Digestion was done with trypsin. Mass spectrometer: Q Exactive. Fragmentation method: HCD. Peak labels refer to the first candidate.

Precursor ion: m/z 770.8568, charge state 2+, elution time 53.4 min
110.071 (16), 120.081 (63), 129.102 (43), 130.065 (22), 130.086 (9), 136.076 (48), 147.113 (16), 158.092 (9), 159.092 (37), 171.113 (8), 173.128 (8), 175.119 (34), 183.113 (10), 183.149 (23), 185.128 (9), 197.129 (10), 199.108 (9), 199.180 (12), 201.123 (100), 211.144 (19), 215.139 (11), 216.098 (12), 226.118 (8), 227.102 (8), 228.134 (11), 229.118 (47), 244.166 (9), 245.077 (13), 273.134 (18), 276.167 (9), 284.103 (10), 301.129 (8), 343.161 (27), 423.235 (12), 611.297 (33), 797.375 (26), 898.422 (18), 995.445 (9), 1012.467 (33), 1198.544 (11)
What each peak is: 175.119 = y1; 276.167 = y2; 423.235 = y3; 611.297 = y5; 797.375 = y6; 898.422 = y7; 1012.467 = y8; 1198.544 = y9; 229.118 = b2; 343.161 = b3; 158.092 = y1-NH3; 995.445 = y8-NH3; 201.123 = a2; 216.098 = int(NT); 228.134 = int(LN); 273.134 = int(NW-CO); 301.129 = int(NW); 120.081 = immonium F; 159.092 = immonium W
Candidate peptides:
- DLNWNTWGMFTR | secure, 99%
Mods: none | Elemental formula: C70H97N19O19S | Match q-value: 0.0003 | Precursor neutral mass: 1539.699 Da | Order not fixed by the main ion series: D1-L2, G8-M9